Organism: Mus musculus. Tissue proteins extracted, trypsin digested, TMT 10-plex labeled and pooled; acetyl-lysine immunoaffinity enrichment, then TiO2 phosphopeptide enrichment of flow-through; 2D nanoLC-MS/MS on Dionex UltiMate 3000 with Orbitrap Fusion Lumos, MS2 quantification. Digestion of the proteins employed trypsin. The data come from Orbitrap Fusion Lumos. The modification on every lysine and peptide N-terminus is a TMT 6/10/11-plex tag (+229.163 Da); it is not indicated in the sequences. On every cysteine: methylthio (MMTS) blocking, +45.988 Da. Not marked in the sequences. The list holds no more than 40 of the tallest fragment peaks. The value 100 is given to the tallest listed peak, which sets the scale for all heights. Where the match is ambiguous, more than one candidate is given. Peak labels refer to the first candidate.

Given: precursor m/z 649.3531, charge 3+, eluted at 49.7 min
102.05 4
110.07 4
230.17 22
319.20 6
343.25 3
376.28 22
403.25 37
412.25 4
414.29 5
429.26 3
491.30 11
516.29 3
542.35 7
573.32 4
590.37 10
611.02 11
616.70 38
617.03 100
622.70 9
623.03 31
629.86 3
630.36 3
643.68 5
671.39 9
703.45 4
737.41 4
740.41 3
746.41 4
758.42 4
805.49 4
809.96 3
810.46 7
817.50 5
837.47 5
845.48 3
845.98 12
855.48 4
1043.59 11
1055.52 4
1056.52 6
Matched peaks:
y1	376.28
y2	491.30
y3	590.37
y4	703.45
y5	817.50
y7	1043.59
b4^2	319.20
b6-H3PO4	805.49
b6-H3PO4^2	403.25
b8-H3PO4^2	516.29
b9-H3PO4^2	573.32
b10-H3PO4^2	629.86
prec-H3PO4^3	616.70
prec-NH3^3	643.68
imm E	102.05
cleaved tag	230.17
b10-H3PO4^2 isotope	630.36
Top candidate: PGPRVS[Phospho]PENLVDK (confidence 0.99)
Modifications: phosphorylation on S6
Formula: C77[13C]8H143N20[15N]2O27P
Matched intensity: 44%
Bond coverage: 7 of 12
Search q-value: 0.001
Protein: Nuclear receptor corepressor 1 (Ncor1, Q60974)